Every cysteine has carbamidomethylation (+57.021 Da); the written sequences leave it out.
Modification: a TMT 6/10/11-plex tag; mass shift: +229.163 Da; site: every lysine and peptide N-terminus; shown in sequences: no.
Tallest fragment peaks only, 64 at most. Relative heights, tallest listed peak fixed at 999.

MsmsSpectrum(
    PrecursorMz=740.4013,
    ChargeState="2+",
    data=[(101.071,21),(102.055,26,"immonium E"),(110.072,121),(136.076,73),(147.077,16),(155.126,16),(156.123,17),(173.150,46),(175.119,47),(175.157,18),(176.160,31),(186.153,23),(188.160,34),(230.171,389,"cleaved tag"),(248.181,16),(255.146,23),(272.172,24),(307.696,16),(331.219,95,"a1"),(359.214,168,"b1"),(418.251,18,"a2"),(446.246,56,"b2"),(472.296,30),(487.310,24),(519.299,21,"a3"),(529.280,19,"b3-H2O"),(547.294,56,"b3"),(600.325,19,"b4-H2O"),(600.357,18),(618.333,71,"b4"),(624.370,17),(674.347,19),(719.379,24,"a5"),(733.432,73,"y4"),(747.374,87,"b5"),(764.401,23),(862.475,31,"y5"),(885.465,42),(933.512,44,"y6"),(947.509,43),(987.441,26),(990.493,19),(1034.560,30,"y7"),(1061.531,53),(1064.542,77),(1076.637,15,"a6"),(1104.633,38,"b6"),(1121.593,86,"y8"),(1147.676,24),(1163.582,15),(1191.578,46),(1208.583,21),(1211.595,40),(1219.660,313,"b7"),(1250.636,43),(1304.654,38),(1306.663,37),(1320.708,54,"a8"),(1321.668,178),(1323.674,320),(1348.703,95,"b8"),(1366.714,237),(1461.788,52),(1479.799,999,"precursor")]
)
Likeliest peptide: ESTAEKDEL
Confidence: 99%
Modified residues: only the fixed ones
Elemental formula: C57[13C]8H108N12[15N]2O24
Precursor error: +0.7 ppm
Explained intensity: 59%
Measured neutral mass: 1478.788 Da

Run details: The biological source of the sample is Homo sapiens. Recorded for this sample: strain: iPSC line with NKX2-1 GFP and SFTPC tdTomato reporters; material: iPSC-derived alveolar epithelial type 2 cells; genotype: doxycycline-inducible KRAS G12D in AAVS1; extract: whole proteome; tmt mix: doxycycline vs vehicle. The enzyme used for digestion was trypsin. The data come from Q Exactive HF-X. These are deconvoluted peaks, so an ion of higher charge, the precursor included, can appear at its 1+ m/z.